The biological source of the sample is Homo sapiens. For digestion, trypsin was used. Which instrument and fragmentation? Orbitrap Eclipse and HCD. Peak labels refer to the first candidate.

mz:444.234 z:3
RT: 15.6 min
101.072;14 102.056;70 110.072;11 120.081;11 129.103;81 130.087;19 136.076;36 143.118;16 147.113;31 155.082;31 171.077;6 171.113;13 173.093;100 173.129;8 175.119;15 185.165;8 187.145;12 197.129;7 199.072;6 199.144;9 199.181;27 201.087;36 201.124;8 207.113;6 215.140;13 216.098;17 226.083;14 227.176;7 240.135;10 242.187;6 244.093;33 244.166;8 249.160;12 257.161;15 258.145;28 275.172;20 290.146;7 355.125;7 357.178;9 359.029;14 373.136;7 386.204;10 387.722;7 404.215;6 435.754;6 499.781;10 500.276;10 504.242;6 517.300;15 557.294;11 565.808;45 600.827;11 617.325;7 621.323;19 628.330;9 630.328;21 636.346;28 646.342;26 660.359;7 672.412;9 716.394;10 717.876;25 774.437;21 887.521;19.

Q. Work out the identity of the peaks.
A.
- 147.113: y1
- 275.172: y2
- 404.215: y3
- 517.300: y4
- 646.342: y5
- 774.437: y6
- 387.722: y6^2+
- 887.521: y7
- 565.808: y9^2+
- 630.328: y10^2+
- 201.087: b2
- 129.103: y1-H2O
- 130.087: y1-NH3
- 257.161: y2-H2O
- 258.145: y2-NH3
- 386.204: y3-H2O
- 500.276: y4-NH3
- 628.330: y5-H2O
- 435.754: y7-NH3^2+
- 499.781: y8-H2O^2+
- 557.294: y9-NH3^2+
- 621.323: y10-H2O^2+
- 173.093: a2
- 216.098: int. EN-CO
- 226.083: int. EN-H2O
- 242.187: int. LK
- 244.093: int. EN
- 355.125: int. ENE-H2O
- 357.178: int. NEL
- 373.136: int. ENE
- 101.072: Imm-Q
- 102.056: Imm-E

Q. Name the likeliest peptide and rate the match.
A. {"AENELKELEQK": "99%"}

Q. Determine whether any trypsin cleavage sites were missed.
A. After K6; 1 in total.